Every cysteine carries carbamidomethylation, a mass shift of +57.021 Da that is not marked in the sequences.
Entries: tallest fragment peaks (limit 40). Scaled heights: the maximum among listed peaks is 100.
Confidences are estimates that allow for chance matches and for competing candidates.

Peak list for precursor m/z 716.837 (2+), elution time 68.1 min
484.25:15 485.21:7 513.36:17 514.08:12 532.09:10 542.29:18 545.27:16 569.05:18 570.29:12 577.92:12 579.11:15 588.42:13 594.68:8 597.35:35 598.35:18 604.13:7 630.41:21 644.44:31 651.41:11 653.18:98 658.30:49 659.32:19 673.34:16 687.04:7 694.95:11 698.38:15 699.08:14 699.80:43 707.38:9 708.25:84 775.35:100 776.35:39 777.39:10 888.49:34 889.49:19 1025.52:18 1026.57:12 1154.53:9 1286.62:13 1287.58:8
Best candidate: MFEHLGWNEAAK
Conf.: confident, 99%
Calculated mass: 1431.6605 Da | Explained intensity: 52% | Backbone bonds with an ion: 6 of 11 | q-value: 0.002 | Source protein: Isocitrate dehydrogenase [NADP] (HNR31_000536, A0A7V9Z4B3) | Precursor neutral mass: 1431.659 Da | Cleavage: one end was not made by the enzyme
Ion assignments:
484.25 15 ?
485.21 7 ?
513.36 17 y(9) 2+
514.08 12 ?
532.09 10 ?
542.29 18 ?
545.27 16 b(4)
569.05 18 ?
570.29 12 ?
577.92 12 y(10) 2+
579.11 15 ?
588.42 13 ?
594.68 8 ?
597.35 35 ?
598.35 18 ?
604.13 7 ?
630.41 21 a(5)
644.44 31 ?
651.41 11 y(11) 2+
653.18 98 ?
658.30 49 b(5)
659.32 19 b(5) iso1
673.34 16 ?
687.04 7 ?
694.95 11 ?
698.38 15 ?
699.08 14 ?
699.80 43 ?
707.38 9 ?
708.25 84 parent-H2O 2+
775.35 100 y(7)
776.35 39 y(7) iso1
777.39 10 ?
888.49 34 y(8)
889.49 19 y(8) iso1
1025.52 18 y(9)
1026.57 12 y(9) iso1
1154.53 9 y(10)
1286.62 13 b(11)
1287.58 8 b(11) iso1

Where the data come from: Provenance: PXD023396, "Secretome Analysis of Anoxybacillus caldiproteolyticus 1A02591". Taxon: Thermaerobacillus caldiproteolyticus. Experimental condition: strain: 1A02591; material: culture supernatant (secretome); medium: casein medium (0.3% casein, 0.2% yeast extract, artificial seawater, pH 7.5); time: 12 h growth at 55°C; extract: TCA/acetone precipitated proteins, trypsin digest; genome: JAEILW000000000. Proteins were cut into peptides with trypsin. Mass spectrometer: LTQ Orbitrap Elite. Fragmentation method: CID. Expect fragment mass errors of up to 0.5 m/z.